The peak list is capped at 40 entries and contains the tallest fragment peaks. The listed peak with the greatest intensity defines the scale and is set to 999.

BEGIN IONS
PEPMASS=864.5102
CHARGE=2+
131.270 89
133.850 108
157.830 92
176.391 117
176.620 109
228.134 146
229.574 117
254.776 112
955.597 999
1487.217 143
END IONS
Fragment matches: 955.597 (y9); 228.134 (b2 +IN)
Sequences that fit: {"INMTTIVPPLAVFLAK": "60%"}
Measured neutral mass: 1727.006 Da

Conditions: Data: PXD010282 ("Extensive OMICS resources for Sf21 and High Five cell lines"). The study's record names Spodoptera frugiperda and Trichoplusia ni. Sample conditions: strain: High Five; material: cells; extract: tryptic peptides, high pH reversed-phase prefractionated; method: MaxQuant Andromeda peak list, HCD FTMS. The proteins had been digested by trypsin. Where isotope peaks gave a fragment's charge, it was converted to its singly charged m/z.